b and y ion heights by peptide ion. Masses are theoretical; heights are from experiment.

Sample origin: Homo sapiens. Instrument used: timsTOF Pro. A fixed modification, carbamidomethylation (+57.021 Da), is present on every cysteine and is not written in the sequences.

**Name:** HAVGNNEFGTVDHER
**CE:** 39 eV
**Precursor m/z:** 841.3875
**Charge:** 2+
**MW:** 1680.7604
#Ion m/z;Relative;assignment
209.103;87;b2
304.162;254;y2
308.172;341;b3
365.193;602;b4
441.220;999;y3
479.236;555;b5
556.247;476;y4
593.279;174;b6
722.322;365;b7
813.385;587;y7
869.390;95;b8
926.411;460;b9
960.453;500;y8
1027.459;95;b10
1089.496;198;y9
1126.528;396;b11
1203.539;87;y10
1241.555;912;b12
1317.582;357;y11
1374.603;365;y12
1473.672;412;y13
END

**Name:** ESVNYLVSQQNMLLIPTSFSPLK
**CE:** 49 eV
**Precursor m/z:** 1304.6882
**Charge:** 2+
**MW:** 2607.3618
#Ion m/z;Relative;assignment
357.250;267;y3
430.193;302;b4
444.282;999;y4
591.350;453;y5
593.257;476;b5
779.430;360;y7
805.409;441;b7
876.483;848;y8
989.567;244;y9
1102.651;581;y10
1262.601;302;b11
END

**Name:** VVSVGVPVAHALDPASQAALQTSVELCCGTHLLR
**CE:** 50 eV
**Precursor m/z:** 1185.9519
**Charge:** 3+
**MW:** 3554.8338
#Ion m/z;Relative;assignment
286.176;999;b3
288.203;910;y2
442.266;432;b5
538.346;179;y4
541.334;835;b6
629.805;656;y10^2
696.415;164;y6
722.855;447;y12^2
750.414;820;b16^2
814.444;835;b17^2
837.409;477;y14^2
849.962;790;b18^2
856.446;343;y7
885.481;477;b19^2
893.951;373;y15^2
942.023;388;b20^2
964.988;373;y17^2
1016.476;149;y8
1016.589;418;b11
1056.576;149;b22^2
1129.561;418;y9
1156.578;701;y21^2
1214.091;567;y22^2
1214.148;418;b25^2
1258.603;567;y10
1410.200;179;y26^2
1444.703;298;y12
1508.261;522;y28^2
END

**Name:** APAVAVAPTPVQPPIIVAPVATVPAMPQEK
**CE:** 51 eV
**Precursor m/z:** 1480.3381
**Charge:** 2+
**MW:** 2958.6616
#Ion m/z;Relative;assignment
339.203;236;b4
410.240;337;b5
501.267;999;y4
509.308;225;b6
580.345;584;b7
632.307;258;y5
677.398;292;b8
703.344;247;y6
778.446;258;b9
800.397;685;y7
899.466;719;y8
974.567;112;b11
1071.550;292;y10
1102.625;247;b12
1267.672;584;y12
1338.709;123;y13
1437.777;505;y14
1550.861;281;y15
END

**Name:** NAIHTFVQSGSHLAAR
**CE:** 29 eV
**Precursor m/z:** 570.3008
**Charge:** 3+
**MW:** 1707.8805
#Ion m/z;Relative;assignment
246.156;105;y2
284.172;253;y5^2
299.171;186;b3
317.193;100;y3
327.688;330;y6^2
356.198;411;y7^2
399.714;100;y8^2
430.277;282;y4
436.230;574;b4
456.240;57;b8^2
463.744;258;y9^2
513.278;999;y10^2
537.278;277;b5
567.336;253;y5
571.783;48;b11^2
586.812;229;y11^2
637.336;100;y12^2
640.313;143;b12^2
654.368;335;y6
684.346;521;b6
696.855;382;b13^2
705.865;507;y13^2
711.390;688;y7
732.373;129;b14^2
762.408;239;y14^2
783.415;215;b7
798.422;746;y8
911.473;186;b8
926.480;225;y9
1025.549;277;y10
1172.617;234;y11
END

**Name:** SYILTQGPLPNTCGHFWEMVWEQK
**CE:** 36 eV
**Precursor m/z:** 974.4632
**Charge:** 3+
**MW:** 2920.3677
#Ion m/z;Relative;assignment
251.103;461;b2
364.187;663;b3
404.214;509;y3
477.271;970;b4
578.318;624;b5
590.293;480;y4
689.362;106;y5
706.377;567;b6
763.398;96;b7
820.402;96;y6
926.401;96;y14^2
973.535;240;b9
974.927;423;y15^2
1031.469;288;y16^2
1079.995;711;y17^2
1108.506;999;y18^2
1135.524;202;y8
1166.548;96;b20^2
1172.536;442;y19^2
1223.059;413;y20^2
1279.601;586;y21^2
1419.651;442;y10
END

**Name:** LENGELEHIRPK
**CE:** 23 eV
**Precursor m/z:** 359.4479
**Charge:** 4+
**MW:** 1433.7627
#Ion m/z;Relative;assignment
243.134;591;b2
244.166;295;y2
325.708;373;y5^2
390.230;556;y6^2
400.267;492;y3
414.198;317;b4
446.772;535;y7^2
513.351;999;y4
518.259;415;b9^2
539.804;415;y9^2
543.241;155;b5
650.410;394;y5
779.452;457;y6
END

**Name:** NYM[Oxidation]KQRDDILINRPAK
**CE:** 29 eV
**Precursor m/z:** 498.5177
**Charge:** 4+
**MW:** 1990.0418
#Ion m/z;Relative;assignment
277.126;188;b4^2
278.114;225;b2
315.203;307;y3
425.149;41;b3
471.304;356;y4
553.244;172;b4
577.830;270;y10^2
585.347;389;y5
647.316;999;b10^2
698.431;172;y6
703.858;213;b11^2
760.880;839;b12^2
1039.626;86;y9
1293.626;209;b10
END

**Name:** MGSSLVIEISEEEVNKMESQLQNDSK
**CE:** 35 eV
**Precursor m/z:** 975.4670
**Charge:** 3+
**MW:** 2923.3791
#Ion m/z;Relative;assignment
416.712;720;y7^2
463.215;337;y4
476.217;325;b5
575.286;999;b6
591.273;418;y5
654.317;500;y11^2
688.370;430;b7
760.872;430;y13^2
817.412;430;b8
832.416;639;y7
919.448;267;y8
930.496;302;b9
954.436;325;y16^2
997.952;360;y17^2
1048.491;407;y9
1054.494;302;y18^2
1111.022;116;b20^2
1119.016;720;y19^2
1175.558;256;y20^2
1225.092;488;y21^2
1281.634;302;y22^2
1397.177;128;y25^2
END

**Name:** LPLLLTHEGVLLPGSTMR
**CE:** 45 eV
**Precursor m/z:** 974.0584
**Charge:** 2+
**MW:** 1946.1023
#Ion m/z;Relative;assignment
306.159;519;y2
324.228;999;b3
437.312;773;b4
550.396;679;b5
648.313;160;y6
788.503;160;b7
917.545;573;b8
973.550;866;y9
974.567;373;b9
1296.673;626;y12
END

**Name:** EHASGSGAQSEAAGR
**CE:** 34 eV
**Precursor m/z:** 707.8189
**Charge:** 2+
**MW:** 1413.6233
#Ion m/z;Relative;assignment
338.146;999;b3
425.178;262;b4
569.231;928;b6
626.253;500;b7
697.290;523;b8
718.348;619;y7
789.385;619;y8
846.406;547;y9
990.460;714;y11
1077.492;595;y12
1148.529;476;y13
END

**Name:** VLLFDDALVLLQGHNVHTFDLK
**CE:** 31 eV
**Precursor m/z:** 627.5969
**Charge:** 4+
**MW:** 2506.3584
#Ion m/z;Relative;assignment
326.244;701;b3
375.224;403;y3
522.292;671;y4
584.299;641;y10^2
623.340;731;y5
648.328;850;y11^2
704.870;820;y12^2
760.399;760;y6
761.412;925;y13^2
774.403;537;b7
810.946;507;y14^2
859.467;328;y7
867.489;626;y15^2
887.487;999;b8
903.007;552;y16^2
960.521;149;y17^2
973.510;612;y8
1018.034;656;y18^2
1091.568;596;y19^2
1167.591;328;y10
1295.649;373;y11
END

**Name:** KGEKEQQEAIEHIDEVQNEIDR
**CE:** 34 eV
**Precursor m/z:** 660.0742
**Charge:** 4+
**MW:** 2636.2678
#Ion m/z;Relative;assignment
290.146;362;y2
403.230;549;y3
437.225;582;y7^2
443.261;648;b4
479.235;527;b8^2
514.754;670;b9^2
532.273;790;y4
571.296;692;b10^2
572.304;878;b5
615.802;483;y10^2
635.817;560;b11^2
646.315;999;y5
684.331;472;y11^2
700.362;373;b6
704.347;648;b12^2
748.852;307;y12^2
774.374;966;y6
805.394;604;y13^2
818.402;373;b14^2
828.421;373;b7
840.913;505;y14^2
873.442;252;y7
882.924;955;b15^2
905.434;461;y15^2
932.458;263;b16^2
957.464;922;b8
969.464;285;y16^2
1002.485;560;y8
1028.501;110;b9
1098.014;714;y18^2
1117.512;637;y9
1162.062;274;y19^2
1230.596;220;y10
1270.627;220;b11
END